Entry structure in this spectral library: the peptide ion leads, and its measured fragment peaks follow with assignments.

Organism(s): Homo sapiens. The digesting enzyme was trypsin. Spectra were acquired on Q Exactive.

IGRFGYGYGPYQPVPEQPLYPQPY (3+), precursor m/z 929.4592
136.076	186	immonium Y
147.113	43	?
169.133	69	int PV-CO
175.119	105	?
182.081	54	y1
183.149	84	int PL-CO
197.129	61	int PV
198.123	72	int QP-CO
199.107	45	int PE-CO
199.181	36	?
200.140	87	?
201.123	85	?
211.144	125	int PL
226.118	394	int QP
227.103	122	int PE
228.134	69	?
233.129	55	?
249.123	49	?
279.134	999	y2
325.187	38	int QPV
327.167	29	?
339.202	27	int QPL
355.161	359	int PEQ
357.178	32	?
374.208	74	int PLY
389.182	118	y3-H2O
446.203	35	int GPYQ
452.214	30	int PEQP
487.218	54	y4-NH3
502.267	27	int QPLY
504.245	110	y4
537.306	42	?
551.283	31	int PVPEQ
565.297	92	int PEQPL
599.319	54	int PLYPQ
667.307	33	y5
680.326	39	b12²⁺
694.370	38	b6
700.366	49	?
728.361	159	int PEQPLY
751.390	29	b7
778.390	32	b14²⁺
877.446	39	y7
886.457	40	a8
914.455	89	b8
920.477	33	?
924.484	43	?
953.470	50	b9-H2O
955.472	29	b17²⁺
971.475	112	b9
1076.578	43	?
1110.555	28	?
1149.591	26	?
1173.531	27	?
1203.593	37	a11
1231.594	84	b11
1246.569	29	?
1286.626	34	?
1287.614	45	?
1331.661	68	a12
1359.648	174	b12
1527.773	129	a14
1555.770	245	b14
1909.917	41	b17
Confidence: 99%

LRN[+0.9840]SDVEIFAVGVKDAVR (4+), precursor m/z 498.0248
139.076	111	?
162.055	185	?
171.077	128	?
175.119	199	y1
197.128	97	?
219.113	118	int FA
219.836	96	?
233.165	98	?
302.772	359	?
329.679	187	?
345.224	395	y3
355.222	103	?
370.270	101	?
372.191	118	?
372.720	129	y7²⁺
385.219	187	b3
422.255	399	y8²⁺
457.773	372	y9²⁺
460.251	376	y4
494.636	107	?
531.309	469	y10²⁺
587.279	999	b5
587.513	106	?
587.849	163	y11²⁺
588.348	511	y5
610.818	108	?
686.347	365	b6
702.393	204	?
744.437	609	y7
815.390	546	b7
843.505	314	y8
Confidence: 95%

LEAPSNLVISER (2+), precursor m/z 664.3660
143.118	77	?
155.082	93	?
157.097	67	int PS-CO
169.097	62	int AP
169.134	35	?
171.077	140	?
175.119	214	y1
177.102	37	?
185.092	42	int PS
197.128	34	?
213.698	79	?
213.711	322	?
215.139	500	a2
226.118	26	?
243.120	33	?
243.134	687	b2
272.159	55	?
281.124	30	int PSN-H2O
284.161	34	?
299.135	111	int PSN
301.187	22	?
302.768	36	?
304.160	20	y2
314.171	96	b3
384.224	38	?
391.193	146	y3
407.697	36	?
412.220	120	int PSNL
436.209	27	?
484.736	170	?
493.234	27	?
499.270	25	y9-NH3²⁺
504.279	294	y4
507.782	245	y9²⁺
511.289	49	int PSNLV
513.278	28	?
543.302	76	y10²⁺
570.296	40	?
594.294	28	b6-H2O
603.347	389	y5
613.336	27	?
667.351	69	?
716.430	181	y6
807.453	30	?
830.476	218	y7
841.404	24	?
904.462	25	?
917.505	390	y8
968.459	35	?
985.462	39	?
997.529	36	y9-NH3
1014.559	999	y9
1085.595	437	y10
1214.638	36	y11
Confidence: 99%